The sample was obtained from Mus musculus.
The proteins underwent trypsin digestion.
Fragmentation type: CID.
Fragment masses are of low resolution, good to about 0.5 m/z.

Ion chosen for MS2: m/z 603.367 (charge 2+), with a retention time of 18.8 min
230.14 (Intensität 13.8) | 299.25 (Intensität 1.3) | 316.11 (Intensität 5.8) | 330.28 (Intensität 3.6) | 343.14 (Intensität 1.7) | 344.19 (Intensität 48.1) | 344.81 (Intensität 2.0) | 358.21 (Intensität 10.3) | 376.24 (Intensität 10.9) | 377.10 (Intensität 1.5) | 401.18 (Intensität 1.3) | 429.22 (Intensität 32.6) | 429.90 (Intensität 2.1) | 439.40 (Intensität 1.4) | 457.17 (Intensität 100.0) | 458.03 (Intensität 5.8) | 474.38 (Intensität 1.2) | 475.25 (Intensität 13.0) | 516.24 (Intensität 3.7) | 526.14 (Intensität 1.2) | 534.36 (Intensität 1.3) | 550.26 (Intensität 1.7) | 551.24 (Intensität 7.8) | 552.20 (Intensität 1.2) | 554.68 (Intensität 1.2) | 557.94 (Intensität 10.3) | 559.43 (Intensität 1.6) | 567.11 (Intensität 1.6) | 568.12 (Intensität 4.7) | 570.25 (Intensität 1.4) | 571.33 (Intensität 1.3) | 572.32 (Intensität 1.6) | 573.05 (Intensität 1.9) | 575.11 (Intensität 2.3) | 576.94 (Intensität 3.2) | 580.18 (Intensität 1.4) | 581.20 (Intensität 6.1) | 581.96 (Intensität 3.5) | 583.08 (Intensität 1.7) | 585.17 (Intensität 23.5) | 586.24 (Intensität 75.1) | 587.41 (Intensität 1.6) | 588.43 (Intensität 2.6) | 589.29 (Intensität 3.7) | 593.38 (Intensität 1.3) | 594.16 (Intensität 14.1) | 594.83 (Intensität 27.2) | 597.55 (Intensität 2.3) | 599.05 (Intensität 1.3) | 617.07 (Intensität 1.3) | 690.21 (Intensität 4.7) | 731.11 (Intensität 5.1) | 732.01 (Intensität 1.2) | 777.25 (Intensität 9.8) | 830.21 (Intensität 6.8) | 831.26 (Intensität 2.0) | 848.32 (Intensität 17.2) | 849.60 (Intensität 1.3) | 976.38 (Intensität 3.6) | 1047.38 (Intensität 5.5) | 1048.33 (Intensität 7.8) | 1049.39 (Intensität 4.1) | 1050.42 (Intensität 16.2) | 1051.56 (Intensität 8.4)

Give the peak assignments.
376.24 y1, 475.25 y2, 589.29 y3, 690.21 y4, 777.25 y5, 848.32 y6, 358.21 b1, 429.22 b2, 516.24 b3, 731.11 b5, 457.17 y2-18, 594.16 precursor-18(2+), 377.10 y1 isotope, 458.03 y2-18 isotope, 732.01 b5 isotope

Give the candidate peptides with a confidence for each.
(tmt)-QASTNVK(tmt)
Conf.: very high, 99%

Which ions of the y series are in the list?
y1, y2, y3, y4, y5 and y6.

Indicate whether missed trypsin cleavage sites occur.
No missed sites.